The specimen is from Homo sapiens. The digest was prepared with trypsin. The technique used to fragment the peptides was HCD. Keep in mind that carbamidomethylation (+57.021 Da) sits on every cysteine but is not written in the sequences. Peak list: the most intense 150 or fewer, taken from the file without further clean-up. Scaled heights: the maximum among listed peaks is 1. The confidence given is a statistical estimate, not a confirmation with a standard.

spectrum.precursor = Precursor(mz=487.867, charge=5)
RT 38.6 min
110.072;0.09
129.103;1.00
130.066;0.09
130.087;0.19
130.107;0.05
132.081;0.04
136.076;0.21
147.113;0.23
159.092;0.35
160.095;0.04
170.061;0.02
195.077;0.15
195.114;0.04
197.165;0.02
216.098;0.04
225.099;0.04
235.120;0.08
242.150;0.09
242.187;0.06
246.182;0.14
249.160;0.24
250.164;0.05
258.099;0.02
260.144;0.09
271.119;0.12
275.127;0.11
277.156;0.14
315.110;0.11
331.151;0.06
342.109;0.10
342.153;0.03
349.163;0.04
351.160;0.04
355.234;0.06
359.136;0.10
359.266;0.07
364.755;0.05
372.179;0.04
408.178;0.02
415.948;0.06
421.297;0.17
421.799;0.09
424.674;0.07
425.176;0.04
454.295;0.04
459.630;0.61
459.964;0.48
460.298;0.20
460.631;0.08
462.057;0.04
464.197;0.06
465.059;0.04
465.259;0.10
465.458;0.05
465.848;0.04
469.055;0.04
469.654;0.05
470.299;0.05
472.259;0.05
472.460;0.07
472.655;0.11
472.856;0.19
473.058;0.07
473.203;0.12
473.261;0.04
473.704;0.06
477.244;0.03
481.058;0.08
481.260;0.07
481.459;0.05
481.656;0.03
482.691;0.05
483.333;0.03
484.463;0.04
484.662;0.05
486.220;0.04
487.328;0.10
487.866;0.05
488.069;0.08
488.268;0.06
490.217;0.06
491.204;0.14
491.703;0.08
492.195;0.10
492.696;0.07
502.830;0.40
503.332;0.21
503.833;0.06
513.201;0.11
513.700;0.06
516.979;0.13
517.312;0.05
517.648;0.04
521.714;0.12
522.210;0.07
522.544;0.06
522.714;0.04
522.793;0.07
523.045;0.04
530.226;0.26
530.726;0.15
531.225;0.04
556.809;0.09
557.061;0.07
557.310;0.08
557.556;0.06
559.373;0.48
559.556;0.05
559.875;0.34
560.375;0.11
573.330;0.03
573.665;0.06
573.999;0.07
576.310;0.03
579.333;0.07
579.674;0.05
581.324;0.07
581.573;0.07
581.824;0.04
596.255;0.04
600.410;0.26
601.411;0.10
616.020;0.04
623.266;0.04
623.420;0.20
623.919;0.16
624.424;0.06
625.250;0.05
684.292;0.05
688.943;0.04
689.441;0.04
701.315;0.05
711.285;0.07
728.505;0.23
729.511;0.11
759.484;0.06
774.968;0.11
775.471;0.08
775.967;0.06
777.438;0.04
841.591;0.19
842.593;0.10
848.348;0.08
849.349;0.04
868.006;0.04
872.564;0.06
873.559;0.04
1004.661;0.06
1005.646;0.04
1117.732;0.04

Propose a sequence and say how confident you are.
  NPHHSQWGDMKLYLKLQIVK (confidence 99%)

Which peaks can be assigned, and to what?
147.11,y1
246.18,y2
359.27,y3
600.41,y5
728.51,y6
364.76,y6^2+
841.59,y7
421.30,y7^2+
1004.66,y8
502.83,y8^2+
1117.73,y9
559.37,y9^2+
623.42,y10^2+
415.95,y10^3+
688.94,y11^2+
459.63,y11^3+
774.97,y13^2+
516.98,y13^3+
868.01,y14^2+
465.06,y19^5+
349.16,b3
486.22,b4
701.32,b6
351.16,b6^2+
530.23,b9^2+
129.10,y1-H2O
130.09,y1-NH3
470.30,y4-NH3
195.08,b2-NH3
331.15,b3-H2O
684.29,b6-NH3
342.15,b6-H2O^2+
464.20,b8-NH3^2+
521.71,b9-NH3^2+
484.46,prec-NH3^5+
487.87,prec^5+
216.10,SQ internal
225.10,HS internal
235.12,PH internal
242.15,LQ internal
242.19,KL internal
249.16,LY-CO internal
260.14,MK internal
275.13,HH internal
277.16,LY internal
355.23,LQI internal
359.14,WGD internal
372.18,PHH internal
483.33,LKLQ internal
490.22,HHSQ internal
110.07,imm. H
136.08,imm. Y
159.09,imm. W
130.11,y1-H2O 13C
160.10,imm. W 13C
250.16,LY-CO internal 13C
421.80,y7^2+ 13C
459.96,y11^3+ 13C
460.30,y11^3+ 13C2
460.63,y11^3+ 13C3
465.26,y19^5+ 13C
465.46,y19^5+ 13C2
484.66,prec-NH3^5+ 13C
488.07,prec^5+ 13C
488.27,prec^5+ 13C2
503.33,y8^2+ 13C
503.83,y8^2+ 13C2
517.31,y13^3+ 13C
517.65,y13^3+ 13C2
530.73,b9^2+ 13C
531.23,b9^2+ 13C2
559.88,y9^2+ 13C
560.38,y9^2+ 13C2
601.41,y5 13C
623.92,y10^2+ 13C
624.42,y10^2+ 13C2
689.44,y11^2+ 13C
729.51,y6 13C
775.47,y13^2+ 13C
775.97,y13^2+ 13C2
842.59,y7 13C